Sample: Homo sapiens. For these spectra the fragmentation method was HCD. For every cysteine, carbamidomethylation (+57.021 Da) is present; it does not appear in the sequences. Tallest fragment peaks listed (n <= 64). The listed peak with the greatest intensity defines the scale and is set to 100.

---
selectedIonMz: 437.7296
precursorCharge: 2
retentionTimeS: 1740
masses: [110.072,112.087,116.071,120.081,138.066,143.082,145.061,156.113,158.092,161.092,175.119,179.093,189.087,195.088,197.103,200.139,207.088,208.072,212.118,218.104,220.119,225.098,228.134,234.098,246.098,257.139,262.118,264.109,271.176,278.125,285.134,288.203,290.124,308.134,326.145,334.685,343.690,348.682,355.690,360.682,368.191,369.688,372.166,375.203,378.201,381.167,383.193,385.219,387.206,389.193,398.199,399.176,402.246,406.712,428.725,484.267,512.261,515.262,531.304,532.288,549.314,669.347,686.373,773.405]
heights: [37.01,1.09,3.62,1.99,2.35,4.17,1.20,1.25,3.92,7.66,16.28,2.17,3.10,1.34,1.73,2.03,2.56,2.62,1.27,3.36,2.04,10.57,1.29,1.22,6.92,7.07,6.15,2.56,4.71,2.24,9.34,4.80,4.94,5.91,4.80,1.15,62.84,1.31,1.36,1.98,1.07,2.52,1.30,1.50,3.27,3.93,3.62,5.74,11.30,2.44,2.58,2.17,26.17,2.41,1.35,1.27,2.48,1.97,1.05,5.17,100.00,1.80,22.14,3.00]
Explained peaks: 175.119: y1 +R, 288.203: y2 +I, 402.246: y3 +N, 549.314: y4 +F, 686.373: y5 +H, 343.690: y5 2+, 773.405: y6 +S, 387.206: y6 2+, 189.087: b2 +TS, 326.145: b3 +H, 158.092: y1-NH3, 271.176: y2-NH3, 385.219: y3-NH3, 531.304: y4-H2O, 532.288: y4-NH3, 669.347: y5-NH3, 378.201: y6-H2O 2+, 308.134: b3-H2O, 161.092: a2, 428.725: precursor-H2O 2+, 197.103: int SH-CO, 200.139: int NI-CO, 207.088: int SH-H2O, 225.098: int SH, 228.134: int NI, 257.139: int HF-CO, 262.118: int FN, 285.134: int HF, 372.166: int SHF, 375.203: int FNI, 399.176: int HFN, 512.261: int HFNI, 110.072: immonium H, 112.087: immonium R-NH3, 120.081: immonium F
Matches:
- TSHFNIR (99%)
Formula: C38H59N13O11; Calculated monoisotopic mass: 873.4457 Da; Error: -1.2 ppm; Backbone bonds with an ion: 6 of 6; From protein: N-acetylgalactosamine kinase (GALK2, Q01415); Species: Homo sapiens; Neutral mass: 873.445 Da; Stretches of unproven order: none